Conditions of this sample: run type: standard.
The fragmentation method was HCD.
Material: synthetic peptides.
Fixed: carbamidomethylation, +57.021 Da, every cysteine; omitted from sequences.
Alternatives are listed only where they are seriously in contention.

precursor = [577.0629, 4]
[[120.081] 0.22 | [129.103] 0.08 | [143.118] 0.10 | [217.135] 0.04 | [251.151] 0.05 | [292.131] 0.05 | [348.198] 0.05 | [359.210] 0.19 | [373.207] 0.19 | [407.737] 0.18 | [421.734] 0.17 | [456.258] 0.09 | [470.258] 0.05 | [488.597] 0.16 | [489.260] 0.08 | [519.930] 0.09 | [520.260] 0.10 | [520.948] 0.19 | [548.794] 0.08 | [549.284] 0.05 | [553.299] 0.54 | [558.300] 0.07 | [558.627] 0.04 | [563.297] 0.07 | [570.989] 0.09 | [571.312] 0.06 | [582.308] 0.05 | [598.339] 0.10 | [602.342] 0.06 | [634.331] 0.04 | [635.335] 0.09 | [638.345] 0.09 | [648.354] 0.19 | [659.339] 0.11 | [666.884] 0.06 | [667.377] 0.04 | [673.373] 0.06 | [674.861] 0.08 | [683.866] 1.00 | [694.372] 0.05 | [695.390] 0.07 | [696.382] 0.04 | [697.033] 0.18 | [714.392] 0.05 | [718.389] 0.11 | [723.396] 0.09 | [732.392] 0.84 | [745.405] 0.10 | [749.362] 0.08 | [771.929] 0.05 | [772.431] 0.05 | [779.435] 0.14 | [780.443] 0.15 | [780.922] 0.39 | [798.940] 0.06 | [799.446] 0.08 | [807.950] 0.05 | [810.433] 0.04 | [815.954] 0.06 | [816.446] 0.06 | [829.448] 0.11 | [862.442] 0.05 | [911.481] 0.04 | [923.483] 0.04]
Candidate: MKQLFPPPPGTSLTHALGAWR (near certain, 99%)
Mods: none; Calculated mass: 2304.2201 Da; Precursor mass error: +1.0 ppm; Backbone bonds with an ion: 11 of 20; Precursor neutral mass: 2304.222 Da; Residues the ladder does not order: M1-L4, G10-L13, G18-R21
Interpreted peaks:
[[120.081] 0.22 <Imm-F> | [129.103] 0.08 <unknown> | [143.118] 0.10 <unknown> | [217.135] 0.04 <unknown> | [251.151] 0.05 <b4^2+> | [292.131] 0.05 <unknown> | [348.198] 0.05 <unknown> | [359.210] 0.19 <unknown> | [373.207] 0.19 <b6^2+> | [407.737] 0.18 <unknown> | [421.734] 0.17 <b7^2+> | [456.258] 0.09 <unknown> | [470.258] 0.05 <b8^2+> | [488.597] 0.16 <y14^3+> | [489.260] 0.08 <y4> | [519.930] 0.09 <unknown> | [520.260] 0.10 <unknown> | [520.948] 0.19 <y15^3+> | [548.794] 0.08 <unknown> | [549.284] 0.05 <unknown> | [553.299] 0.54 <y16^3+> | [558.300] 0.07 <unknown> | [558.627] 0.04 <unknown> | [563.297] 0.07 <unknown> | [570.989] 0.09 <unknown> | [571.312] 0.06 <unknown> | [582.308] 0.05 <unknown> | [598.339] 0.10 <unknown> | [602.342] 0.06 <y5> | [634.331] 0.04 <unknown> | [635.335] 0.09 <y12^2+> | [638.345] 0.09 <unknown> | [648.354] 0.19 <b5> | [659.339] 0.11 <unknown> | [666.884] 0.06 <unknown> | [667.377] 0.04 <unknown> | [673.373] 0.06 <y6> | [674.861] 0.08 <y13-18^2+> | [683.866] 1.00 <y13^2+> | [694.372] 0.05 <unknown> | [695.390] 0.07 <unknown> | [696.382] 0.04 <unknown> | [697.033] 0.18 <unknown> | [714.392] 0.05 <unknown> | [718.389] 0.11 <unknown> | [723.396] 0.09 <y14-18^2+> | [732.392] 0.84 <y14^2+> | [745.405] 0.10 <b6> | [749.362] 0.08 <unknown> | [771.929] 0.05 <unknown> | [772.431] 0.05 <unknown> | [779.435] 0.14 <unknown> | [780.443] 0.15 <unknown> | [780.922] 0.39 <y15^2+> | [798.940] 0.06 <unknown> | [799.446] 0.08 <unknown> | [807.950] 0.05 <unknown> | [810.433] 0.04 <y7> | [815.954] 0.06 <unknown> | [816.446] 0.06 <unknown> | [829.448] 0.11 <y16^2+> | [862.442] 0.05 <unknown> | [911.481] 0.04 <y8> | [923.483] 0.04 <unknown>]